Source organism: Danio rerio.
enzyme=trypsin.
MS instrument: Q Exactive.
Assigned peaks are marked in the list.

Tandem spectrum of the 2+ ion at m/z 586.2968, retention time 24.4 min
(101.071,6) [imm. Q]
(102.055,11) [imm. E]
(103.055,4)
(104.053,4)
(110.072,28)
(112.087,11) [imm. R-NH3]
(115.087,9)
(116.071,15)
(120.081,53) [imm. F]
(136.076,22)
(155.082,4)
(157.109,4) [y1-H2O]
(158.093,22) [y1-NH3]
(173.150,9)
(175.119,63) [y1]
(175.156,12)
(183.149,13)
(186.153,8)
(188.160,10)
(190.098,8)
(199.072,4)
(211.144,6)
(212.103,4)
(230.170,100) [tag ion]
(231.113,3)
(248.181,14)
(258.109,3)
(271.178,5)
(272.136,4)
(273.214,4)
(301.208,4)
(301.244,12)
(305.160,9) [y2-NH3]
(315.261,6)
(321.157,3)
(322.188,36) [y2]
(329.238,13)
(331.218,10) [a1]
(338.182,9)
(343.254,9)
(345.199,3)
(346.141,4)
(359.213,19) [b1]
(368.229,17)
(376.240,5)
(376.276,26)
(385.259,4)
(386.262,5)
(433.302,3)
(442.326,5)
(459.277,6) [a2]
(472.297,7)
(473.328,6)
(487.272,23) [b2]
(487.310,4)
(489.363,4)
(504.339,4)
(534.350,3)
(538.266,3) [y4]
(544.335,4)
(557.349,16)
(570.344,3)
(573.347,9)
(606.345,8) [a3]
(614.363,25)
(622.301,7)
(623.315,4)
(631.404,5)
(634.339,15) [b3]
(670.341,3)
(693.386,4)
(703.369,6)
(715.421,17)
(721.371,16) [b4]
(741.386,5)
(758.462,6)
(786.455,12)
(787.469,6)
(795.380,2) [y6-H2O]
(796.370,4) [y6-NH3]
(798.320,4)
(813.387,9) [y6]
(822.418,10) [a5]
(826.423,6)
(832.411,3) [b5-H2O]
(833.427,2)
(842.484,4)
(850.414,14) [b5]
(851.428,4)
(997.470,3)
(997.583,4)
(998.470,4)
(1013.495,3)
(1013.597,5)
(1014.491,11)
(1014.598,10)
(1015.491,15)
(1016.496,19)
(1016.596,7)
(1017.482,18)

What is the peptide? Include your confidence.
(+229.16)-EQFSEFR, probability 99%
Further peaks fit a co-eluting peptide: (+229.16)-VLDTGAPIR, charge 2, m/z 585.85; its peaks: y3 385.259, b2 442.326, b3 557.349, y6 614.363, b5 715.421, b6 786.455